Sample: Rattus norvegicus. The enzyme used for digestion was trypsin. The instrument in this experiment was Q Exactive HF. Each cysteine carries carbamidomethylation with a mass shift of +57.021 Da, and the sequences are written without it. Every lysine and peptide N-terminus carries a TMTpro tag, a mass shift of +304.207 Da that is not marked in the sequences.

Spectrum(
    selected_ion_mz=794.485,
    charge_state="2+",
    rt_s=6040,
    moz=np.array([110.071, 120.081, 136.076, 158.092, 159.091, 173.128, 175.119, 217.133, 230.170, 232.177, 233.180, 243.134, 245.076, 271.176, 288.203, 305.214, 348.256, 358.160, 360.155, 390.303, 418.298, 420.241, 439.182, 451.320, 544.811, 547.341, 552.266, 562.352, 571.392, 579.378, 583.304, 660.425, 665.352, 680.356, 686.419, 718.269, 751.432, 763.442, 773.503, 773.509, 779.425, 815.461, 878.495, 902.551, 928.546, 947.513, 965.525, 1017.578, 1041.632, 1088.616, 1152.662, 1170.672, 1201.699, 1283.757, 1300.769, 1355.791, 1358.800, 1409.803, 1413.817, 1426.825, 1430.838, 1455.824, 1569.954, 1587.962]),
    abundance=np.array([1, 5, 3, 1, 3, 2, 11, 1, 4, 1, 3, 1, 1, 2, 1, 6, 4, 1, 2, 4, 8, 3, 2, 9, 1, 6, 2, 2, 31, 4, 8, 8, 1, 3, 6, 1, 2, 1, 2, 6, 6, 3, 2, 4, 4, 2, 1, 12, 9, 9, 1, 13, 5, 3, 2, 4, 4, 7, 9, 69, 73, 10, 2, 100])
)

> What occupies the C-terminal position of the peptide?
That is arginine (R).

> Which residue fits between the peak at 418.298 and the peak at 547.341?
The gap equals 129.043 and corresponds to glutamate (E), which has a residue mass of 129.043.

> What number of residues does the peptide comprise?
Length: 11 residues.

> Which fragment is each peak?
158.092: y1-NH3, 175.119: y1, 271.176: y2-NH3, 288.203: y2, 305.214: cleaved tag, 358.160: internal LED, 390.303: a1, 418.298: b1, 547.341: b2, 571.392: y5, 660.425: b3, 686.419: y6, 773.509: b4, 815.461: y7, 902.551: b5, 928.546: y8, 1017.578: b6, 1041.632: y9, 1088.616: b7, 1152.662: y10-H2O, 1170.672: y10, 1201.699: b8, 1300.769: b9, 1587.962: precursor

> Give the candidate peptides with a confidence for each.
1) IELLEDALVLR (prob. 0.99)

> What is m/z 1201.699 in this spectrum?
The identity of the m/z 1201.699 peak is b8: the first 8 residues (IELLEDAL), charge 1+.

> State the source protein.
Synaptosomal-associated protein 47 (Snap47, Q6P6S0), residues 302 to 312.